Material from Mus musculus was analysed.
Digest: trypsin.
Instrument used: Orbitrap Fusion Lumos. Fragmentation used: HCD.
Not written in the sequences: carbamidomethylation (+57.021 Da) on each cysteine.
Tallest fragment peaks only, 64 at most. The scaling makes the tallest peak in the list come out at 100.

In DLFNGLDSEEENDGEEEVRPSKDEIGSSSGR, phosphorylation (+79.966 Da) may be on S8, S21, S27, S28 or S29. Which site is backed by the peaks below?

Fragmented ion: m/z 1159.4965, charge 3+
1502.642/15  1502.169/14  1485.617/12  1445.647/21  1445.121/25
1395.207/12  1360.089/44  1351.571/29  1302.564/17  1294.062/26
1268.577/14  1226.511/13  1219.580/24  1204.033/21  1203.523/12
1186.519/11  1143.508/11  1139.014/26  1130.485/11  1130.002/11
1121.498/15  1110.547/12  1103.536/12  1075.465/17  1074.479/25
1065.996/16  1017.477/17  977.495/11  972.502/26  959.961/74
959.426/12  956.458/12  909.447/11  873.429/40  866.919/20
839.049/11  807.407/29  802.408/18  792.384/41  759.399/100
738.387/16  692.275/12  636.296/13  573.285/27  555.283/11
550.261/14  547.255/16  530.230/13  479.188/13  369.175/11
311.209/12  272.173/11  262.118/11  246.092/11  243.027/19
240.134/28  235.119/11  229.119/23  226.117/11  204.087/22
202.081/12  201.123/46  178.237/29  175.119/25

S8 accounts for y18++ at 959.961, y20++ at 1074.479 and y21++ at 1139.014, which S21 cannot do. Ion evidence (y8 at 792.384, y18++ at 959.961 and y21++ at 1139.014) fits S8, not S27. The fragment evidence, y8 at 792.384, y18++ at 959.961 and y21++ at 1139.014, agrees with S8 but not with S28. The modification is on S8: DLFNGLDS[+79.9663]EEENDGEEEVRPSKDEIGSSSGR.

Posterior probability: 0.99
Annotation: {"175.12": "y1", "201.12": "a2", "229.12": "b2", "262.12": "internal-FN", "530.23": "b5-NH3", "547.26": "b5", "550.26": "y6", "792.38": "y8", "802.41": "y15++", "866.92": "y16++", "959.96": "y18++", "1017.48": "y19++", "1066.00": "y20-NH3++", "1074.48": "y20++", "1130.00": "y21-H2O++", "1130.49": "y21-NH3++", "1139.01": "y21++", "1203.52": "y22++", "1204.03": "y22++ iso1", "1219.58": "y12", "1294.06": "b23-H3PO4++", "1302.56": "y24-H3PO4++", "1351.57": "y24++", "1360.09": "y25-H3PO4++", "1445.12": "y27-H3PO4++", "1485.62": "y27-NH3++", "1502.17": "y28-H3PO4++"}